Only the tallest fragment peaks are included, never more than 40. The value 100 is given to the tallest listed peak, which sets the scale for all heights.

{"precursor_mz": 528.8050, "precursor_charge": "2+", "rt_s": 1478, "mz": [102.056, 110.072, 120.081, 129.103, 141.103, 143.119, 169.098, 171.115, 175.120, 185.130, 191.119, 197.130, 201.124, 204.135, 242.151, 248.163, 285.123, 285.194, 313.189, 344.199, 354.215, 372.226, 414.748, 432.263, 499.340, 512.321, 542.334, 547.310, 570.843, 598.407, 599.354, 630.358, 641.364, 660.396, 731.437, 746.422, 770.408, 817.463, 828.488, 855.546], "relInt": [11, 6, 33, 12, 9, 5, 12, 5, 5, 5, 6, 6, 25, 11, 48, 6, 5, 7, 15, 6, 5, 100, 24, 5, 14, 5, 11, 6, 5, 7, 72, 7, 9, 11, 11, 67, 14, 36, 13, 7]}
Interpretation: DIPALVAETK
Confidence: good, 90%
Other candidates: n/a
PTMs: none; Molecular formula: C47H81N11O16; Theoretical neutral mass: 1055.5863 Da; Mass error: +8.7 ppm; Explained intensity: 18%; Bonds covered: 5 of 9; Protein: Glycoside hydrolase 18 (DEACI_1337, A0A8S0X4R0); Residues: 245-254; Species: Acididesulfobacillus acetoxydans; Neutral mass: 1055.595 Da
Matched peaks: 248.16 -> y2 +TK, 547.31 -> y5 +VAE, 660.40 -> y6 +L, 731.44 -> y7 +A, 828.49 -> y8 +P, 414.75 -> y8^2+, 129.10 -> y1-H2O, 201.12 -> a2, 102.06 -> imm E
Likely co-fragmented peptide: LRLEEEFGGEVEKVPVKR (4+, m/z 529.30): 175.12 -> y1, 499.34 -> y4, 512.32 -> b4, 598.41 -> y5, 641.36 -> b5, 770.41 -> b6, 855.55 -> y7

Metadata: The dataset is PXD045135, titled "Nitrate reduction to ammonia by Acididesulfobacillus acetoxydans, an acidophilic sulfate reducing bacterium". The analysed material came from Acididesulfobacillus acetoxydans. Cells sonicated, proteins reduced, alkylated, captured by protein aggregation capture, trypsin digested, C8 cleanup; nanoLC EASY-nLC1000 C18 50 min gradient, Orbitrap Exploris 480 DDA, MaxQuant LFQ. Conditions of this sample: strain: DSM 29876; material: cells; medium: anoxic basal medium with glycerol and yeast extract; time: mid-exponential phase; treatment: nitrate as electron acceptor (20 mM nitrate). The proteins were cleaved with trypsin. Instrument: Orbitrap Exploris 480; fragmentation: HCD.